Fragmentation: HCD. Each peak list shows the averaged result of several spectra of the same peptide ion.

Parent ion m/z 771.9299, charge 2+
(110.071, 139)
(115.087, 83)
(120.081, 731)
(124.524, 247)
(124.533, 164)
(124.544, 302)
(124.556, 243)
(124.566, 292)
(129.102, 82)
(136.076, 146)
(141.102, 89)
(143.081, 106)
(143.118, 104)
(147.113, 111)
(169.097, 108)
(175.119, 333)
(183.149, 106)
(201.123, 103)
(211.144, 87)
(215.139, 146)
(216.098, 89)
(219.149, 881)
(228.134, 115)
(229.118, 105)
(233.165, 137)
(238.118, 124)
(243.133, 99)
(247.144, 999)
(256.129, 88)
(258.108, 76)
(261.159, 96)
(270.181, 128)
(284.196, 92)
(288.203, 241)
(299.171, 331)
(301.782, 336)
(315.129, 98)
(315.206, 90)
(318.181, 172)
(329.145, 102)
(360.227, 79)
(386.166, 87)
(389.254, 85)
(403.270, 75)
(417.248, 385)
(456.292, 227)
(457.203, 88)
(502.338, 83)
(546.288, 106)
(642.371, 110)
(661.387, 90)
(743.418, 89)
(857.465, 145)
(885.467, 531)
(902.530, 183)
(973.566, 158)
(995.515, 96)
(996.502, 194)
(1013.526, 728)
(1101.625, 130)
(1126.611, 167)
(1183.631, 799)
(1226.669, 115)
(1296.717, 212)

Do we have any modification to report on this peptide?
Negative.

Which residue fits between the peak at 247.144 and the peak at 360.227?
Gap: 113.083 | Match: leucine or isoleucine (L/I) | Residue mass: 113.084

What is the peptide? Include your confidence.
VFIGIQLPEEEIR
Estimated confidence: very high, 99%

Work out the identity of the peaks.
120.081 immonium F | 175.119 y1 | 183.149 internal-LP-CO | 211.144 internal-LP | 215.139 internal-EI-CO | 219.149 a2 | 233.165 internal-FI-CO | 243.133 internal-EI | 247.144 b2 | 261.159 internal-FI | 284.196 internal-IGI | 288.203 y2 | 299.171 internal-GIQ | 318.181 internal-FIG | 360.227 b3 | 389.254 a4 | 417.248 b4 | 546.288 y4 | 885.467 y7 | 995.515 y8-H2O | 996.502 y8-NH3 | 1013.526 y8 | 1126.611 b10 | 1183.631 y10 | 1296.717 y11

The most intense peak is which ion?
mz=247.144; ion=b2; description=the first 2 residues (VF), charge 1+

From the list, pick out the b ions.
b2, b3, b4 and b10.